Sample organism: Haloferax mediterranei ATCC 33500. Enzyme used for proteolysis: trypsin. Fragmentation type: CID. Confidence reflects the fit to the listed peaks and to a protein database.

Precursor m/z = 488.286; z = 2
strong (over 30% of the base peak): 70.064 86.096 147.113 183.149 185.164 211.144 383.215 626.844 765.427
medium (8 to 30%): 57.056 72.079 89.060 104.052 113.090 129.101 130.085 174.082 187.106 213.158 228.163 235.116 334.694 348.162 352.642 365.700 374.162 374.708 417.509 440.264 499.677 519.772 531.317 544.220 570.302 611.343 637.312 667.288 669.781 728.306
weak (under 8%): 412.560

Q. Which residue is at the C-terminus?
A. Lysine [K].

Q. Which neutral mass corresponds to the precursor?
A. 974.557 Da. Working: subtract the proton mass 1.00728 from the m/z, then multiply by 2.

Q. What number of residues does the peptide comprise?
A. 9 residues.

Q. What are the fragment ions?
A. 147.113 -> y1; 531.317 -> y5; 334.694 -> y6++; 765.427 -> y7; 383.215 -> y7++; 211.144 -> b2; 365.700 -> b7++; 129.101 -> y1-H2O; 130.085 -> y1-NH3; 374.708 -> y7-NH3++; 183.149 -> a2; 70.064 -> immonium P; 72.079 -> immonium V; 86.096 -> immonium L/I

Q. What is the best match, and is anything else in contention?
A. {"PLPHADVVK": 0.98}

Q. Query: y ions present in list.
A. y1, y5, y6 and y7.

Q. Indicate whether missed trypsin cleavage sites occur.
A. None were missed.

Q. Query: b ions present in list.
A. b2 and b7.

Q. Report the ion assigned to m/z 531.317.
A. The m/z 531.317 peak is y5, meaning the last 5 residues (ADVVK), charge 1+.